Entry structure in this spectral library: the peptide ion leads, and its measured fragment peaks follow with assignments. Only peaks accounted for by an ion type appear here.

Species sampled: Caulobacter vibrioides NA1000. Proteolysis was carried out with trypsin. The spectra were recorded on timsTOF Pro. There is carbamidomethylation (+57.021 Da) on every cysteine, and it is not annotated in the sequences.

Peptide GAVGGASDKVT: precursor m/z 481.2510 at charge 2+
    285.153,"3" = b4
    372.192,"3" = b9++
    402.201,"4" = int ASDK
    413.213,"7" = b6
    462.254,"11" = y4
    500.245,"4" = b7
    549.289,"16" = y5
    620.326,"5" = y6
    677.347,"35" = y7
    716.354,"7" = y8-H2O
    725.358,"4" = b9-H2O
    734.366,"100" = y8
    743.369,"5" = b9
    815.416,"2" = y9-H2O
    833.435,"10" = y9
    842.437,"15" = b10
Estimated confidence: 99%

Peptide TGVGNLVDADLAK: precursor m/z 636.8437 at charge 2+
    315.169,"16" = b4
    331.232,"12" = y3
    412.178,"19" = b5-NH3
    446.263,"38" = y4
    514.300,"21" = a6
    517.298,"19" = y5
    524.277,"10" = b6-H2O
    542.292,"18" = b6
    549.288,"7" = y11-NH3++
    557.809,"14" = y11++
    577.311,"5" = y12-H2O++
    624.330,"6" = b7-NH3
    627.839,"6" = precursor-H2O++
    632.323,"52" = y6
    731.392,"92" = y7
    844.472,"33" = y8
    925.425,"6" = b10-NH3
    958.514,"37" = y9
    1015.544,"89" = y10
    1272.681,"100" = precursor
Estimated confidence: 99%